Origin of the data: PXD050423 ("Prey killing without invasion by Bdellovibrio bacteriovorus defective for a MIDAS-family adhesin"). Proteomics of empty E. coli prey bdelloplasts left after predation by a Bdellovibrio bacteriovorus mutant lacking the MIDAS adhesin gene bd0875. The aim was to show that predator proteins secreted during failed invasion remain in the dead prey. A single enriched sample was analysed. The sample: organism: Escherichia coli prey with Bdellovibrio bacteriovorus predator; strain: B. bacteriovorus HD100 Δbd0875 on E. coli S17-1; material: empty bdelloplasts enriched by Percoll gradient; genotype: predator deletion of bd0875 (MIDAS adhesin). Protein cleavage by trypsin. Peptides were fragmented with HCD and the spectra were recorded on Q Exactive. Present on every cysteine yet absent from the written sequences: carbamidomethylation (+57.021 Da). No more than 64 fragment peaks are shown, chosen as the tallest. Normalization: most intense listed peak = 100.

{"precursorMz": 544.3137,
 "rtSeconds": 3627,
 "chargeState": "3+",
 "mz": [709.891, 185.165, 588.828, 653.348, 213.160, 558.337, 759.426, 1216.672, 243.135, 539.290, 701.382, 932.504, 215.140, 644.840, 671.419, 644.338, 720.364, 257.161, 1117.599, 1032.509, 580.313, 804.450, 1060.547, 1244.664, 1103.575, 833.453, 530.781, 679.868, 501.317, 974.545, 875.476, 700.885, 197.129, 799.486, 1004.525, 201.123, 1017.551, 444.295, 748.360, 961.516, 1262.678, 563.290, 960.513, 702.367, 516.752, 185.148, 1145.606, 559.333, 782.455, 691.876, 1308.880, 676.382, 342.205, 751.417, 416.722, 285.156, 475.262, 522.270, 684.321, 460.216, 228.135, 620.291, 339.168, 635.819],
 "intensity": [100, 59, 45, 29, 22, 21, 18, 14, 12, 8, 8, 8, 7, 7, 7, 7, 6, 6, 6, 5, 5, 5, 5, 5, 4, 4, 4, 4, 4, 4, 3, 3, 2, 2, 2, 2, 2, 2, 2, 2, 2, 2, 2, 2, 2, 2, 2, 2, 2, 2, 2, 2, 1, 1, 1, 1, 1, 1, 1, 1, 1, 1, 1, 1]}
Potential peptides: unknown
Measured neutral mass: 1629.919 Da